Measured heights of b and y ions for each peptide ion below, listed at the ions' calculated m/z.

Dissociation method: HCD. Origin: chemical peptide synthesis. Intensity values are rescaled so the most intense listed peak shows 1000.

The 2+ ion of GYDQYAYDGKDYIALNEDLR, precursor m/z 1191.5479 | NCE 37
    175.119 / 180 y1
    221.092 / 294 b2
    288.203 / 1000 y2
    336.119 / 277 b3
    403.230 / 96 y3
    464.178 / 78 b4
    532.273 / 53 y4
    627.241 / 51 b5
    646.315 / 128 y5
    698.278 / 29 b6
    759.400 / 134 y6
    830.437 / 329 y7
    943.521 / 164 y8
    1106.584 / 315 y9
    1221.611 / 231 y10
    1349.706 / 38 y11
    1406.727 / 291 y12
    1521.754 / 158 y13
    1684.818 / 73 y14
    1755.855 / 85 y15
    1918.918 / 27 y16

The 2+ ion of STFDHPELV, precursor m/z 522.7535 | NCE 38
    118.086 / 1000 y1
    189.087 / 790 b2
    231.170 / 454 y2
    360.213 / 29 y3
    451.182 / 143 b4
    457.266 / 785 y4
    588.241 / 828 b5
    594.325 / 106 y5
    685.294 / 192 b6
    709.352 / 111 y6
    814.337 / 833 b7
    856.420 / 309 y7
    927.421 / 97 b8
    957.468 / 28 y8

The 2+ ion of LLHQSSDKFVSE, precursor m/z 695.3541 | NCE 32
    148.060 / 251 y1
    227.175 / 78 b2
    235.092 / 938 y2
    334.161 / 115 y3
    364.234 / 1000 b3
    391.196 / 39 b7++
    455.243 / 176 b8++
    481.229 / 44 y4
    492.293 / 264 b4
    528.777 / 480 b9++
    578.311 / 227 b10++
    579.325 / 117 b5
    582.270 / 997 y10++
    609.324 / 80 y5
    621.828 / 70 b11++
    638.812 / 77 y11++
    666.357 / 51 b6
    724.351 / 44 y6
    781.384 / 243 b7
    811.383 / 52 y7
    898.415 / 218 y8
    909.479 / 216 b8
    1026.474 / 135 y9
    1056.547 / 127 b9
    1155.616 / 113 b10
    1163.533 / 84 y10
    1242.648 / 12 b11

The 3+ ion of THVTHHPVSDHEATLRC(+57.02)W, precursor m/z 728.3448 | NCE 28
    239.114 / 741 b2
    338.182 / 424 b3
    624.797 / 176 b11++
    689.318 / 190 b12++
    713.348 / 438 b6
    735.843 / 798 y12++
    804.373 / 246 y13++
    806.398 / 328 y6
    872.902 / 405 y14++
    923.426 / 733 y15++
    972.960 / 1000 y16++
    1111.528 / 220 b10
    1470.679 / 188 y12